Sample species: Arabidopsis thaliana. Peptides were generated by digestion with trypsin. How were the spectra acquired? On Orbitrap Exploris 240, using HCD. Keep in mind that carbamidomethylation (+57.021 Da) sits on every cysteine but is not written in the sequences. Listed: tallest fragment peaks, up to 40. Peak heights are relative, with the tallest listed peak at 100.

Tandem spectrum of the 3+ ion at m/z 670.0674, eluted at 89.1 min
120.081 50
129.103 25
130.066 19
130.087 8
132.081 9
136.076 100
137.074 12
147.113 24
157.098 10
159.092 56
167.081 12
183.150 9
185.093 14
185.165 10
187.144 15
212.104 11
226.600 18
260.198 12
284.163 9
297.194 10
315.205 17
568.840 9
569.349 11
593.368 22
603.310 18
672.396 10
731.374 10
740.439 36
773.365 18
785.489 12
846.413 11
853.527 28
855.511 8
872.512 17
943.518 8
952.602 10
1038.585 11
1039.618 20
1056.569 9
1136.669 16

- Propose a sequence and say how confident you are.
  KITN[Deamidated]LTLSPSVIFGYLLK - high

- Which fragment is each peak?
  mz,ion
120.081,F immonium
129.103,y1-H2O
130.087,y1-NH3
136.076,Y immonium
147.113,y1
157.098,internal-SP-CO
167.081,internal-SP-H2O
185.093,internal-SP
187.144,y3++
260.198,y2
284.163,internal-PSV
568.840,y10++
593.368,y5
672.396,b6
740.439,y6
785.489,b7
853.527,y7
872.512,b8
952.602,y8
1038.585,b10-H2O
1039.618,y9
1136.669,y10

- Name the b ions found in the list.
  b6, b7 and b8.

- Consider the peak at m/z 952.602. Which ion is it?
  Identity of m/z 952.602: y8 - the last 8 residues (VIFGYLLK), charge 1+.